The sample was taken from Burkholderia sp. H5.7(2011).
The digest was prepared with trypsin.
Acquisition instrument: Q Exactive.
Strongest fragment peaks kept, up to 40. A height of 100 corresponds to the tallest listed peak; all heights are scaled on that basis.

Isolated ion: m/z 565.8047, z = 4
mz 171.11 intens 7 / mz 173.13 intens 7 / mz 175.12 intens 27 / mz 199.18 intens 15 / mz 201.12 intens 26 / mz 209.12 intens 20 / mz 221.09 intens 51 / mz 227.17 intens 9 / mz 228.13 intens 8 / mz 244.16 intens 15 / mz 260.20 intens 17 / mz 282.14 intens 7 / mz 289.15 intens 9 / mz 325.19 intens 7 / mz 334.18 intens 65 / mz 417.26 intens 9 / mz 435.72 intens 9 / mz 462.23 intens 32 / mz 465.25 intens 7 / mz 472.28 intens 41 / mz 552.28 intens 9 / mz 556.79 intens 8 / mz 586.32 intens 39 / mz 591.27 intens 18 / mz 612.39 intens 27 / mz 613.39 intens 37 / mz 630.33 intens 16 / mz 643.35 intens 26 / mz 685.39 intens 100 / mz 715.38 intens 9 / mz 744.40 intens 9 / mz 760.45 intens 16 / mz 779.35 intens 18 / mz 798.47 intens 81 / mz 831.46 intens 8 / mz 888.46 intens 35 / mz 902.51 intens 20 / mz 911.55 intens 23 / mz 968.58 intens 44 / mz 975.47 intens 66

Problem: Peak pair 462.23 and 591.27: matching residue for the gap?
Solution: Difference 129.04, in line with glutamate (E) (residue mass 129.04).

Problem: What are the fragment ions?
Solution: y1 175.12, y4 462.23, y5 591.27, y7 779.35, y9 975.47, y10(2+) 552.28, y12(2+) 630.33, y14(2+) 715.38, b3 417.26, b5 643.35, b6 744.40, b8 888.46, b8-18(2+) 435.72, int GIG 228.13

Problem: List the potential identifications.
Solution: IRFPETSGIGVKPVSTEGTER (prob. 99%)
Likely interfering peptide: YGLLVNPDLK/2 at m/z 566.32, with b2 221.09, y2 260.20, b3 334.18, y4 472.28, y5 586.32, y6 685.39, y7 798.47, y9 968.58